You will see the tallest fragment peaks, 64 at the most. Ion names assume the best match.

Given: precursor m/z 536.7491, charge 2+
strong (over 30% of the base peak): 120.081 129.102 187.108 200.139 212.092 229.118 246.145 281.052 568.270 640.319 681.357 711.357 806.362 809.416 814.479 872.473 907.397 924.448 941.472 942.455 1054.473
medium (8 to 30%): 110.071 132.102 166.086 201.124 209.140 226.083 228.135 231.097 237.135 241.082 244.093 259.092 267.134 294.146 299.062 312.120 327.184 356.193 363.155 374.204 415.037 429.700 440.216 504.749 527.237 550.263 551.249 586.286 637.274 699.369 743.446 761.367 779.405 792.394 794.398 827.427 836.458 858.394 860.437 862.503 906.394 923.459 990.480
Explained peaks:
166.086,y1 +F
267.134,y2 +T
640.319,y5 +HVH
711.357,y6 +A
858.394,y7 +M[Oxidation]
429.700,y7^2
806.362,b7
794.398,y7-64
187.108,a2
504.749,parent-64^2
110.071,H immonium
120.081,F immonium
Best match: DVM[Oxidation]AHVHTF - confident
Modifications: oxidation on M3 | Taxon: Homo sapiens | Stretches of unproven order: D1-V2, H5-H7
Further peaks fit a co-eluting peptide: EEAKQIQNL, 2+, precursor 536.79. Ions: y1 132.102, y2 246.145, b2 259.092, y3 374.204, b5 586.286, b6 699.369, y6 743.446, y7 814.479, b7 827.427, b8 941.472

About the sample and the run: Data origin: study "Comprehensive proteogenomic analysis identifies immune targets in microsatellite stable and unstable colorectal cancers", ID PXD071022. The material is from Homo sapiens. Recorded for this sample: material: primary tumor tissue (large intestine); clinical group: colorectal adenocarcinoma; extract: HLA class I peptides (W6/32 immunoprecipitation). Protease: none. Tandem mass spectra were obtained on Orbitrap Ascend.